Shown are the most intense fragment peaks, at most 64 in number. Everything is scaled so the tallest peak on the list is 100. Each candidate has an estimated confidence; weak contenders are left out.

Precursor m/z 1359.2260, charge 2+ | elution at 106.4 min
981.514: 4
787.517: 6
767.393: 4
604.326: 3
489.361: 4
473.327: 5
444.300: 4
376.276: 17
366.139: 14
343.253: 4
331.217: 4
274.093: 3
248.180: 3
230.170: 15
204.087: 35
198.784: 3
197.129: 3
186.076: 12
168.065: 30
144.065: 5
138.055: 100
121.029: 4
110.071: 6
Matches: {"(tmt)-TLC(cam)YITGWGDTQGTFGAGLLK(tmt)": "probable"}
Molecular formula: C118[13C]8H195N27[15N]2O35S
Intensity explained: 21%
Backbone bonds with an ion: 8 of 20
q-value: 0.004
Source protein: Plasminogen (PLG, A0ABI7ZLQ3)
Neutral mass: 2716.437 Da
Fragment matches: 376.276: y1; 489.361: y2; 787.517: y6; 331.217: b1; 444.300: b2; 604.326: b3; 767.393: b4; 981.514: b6; 230.170: whole tag

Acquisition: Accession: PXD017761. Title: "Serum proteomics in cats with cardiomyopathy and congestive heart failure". The sample originates from Felis catus. The sample: material: serum. Cleaved with trypsin. Data acquired on Q Exactive.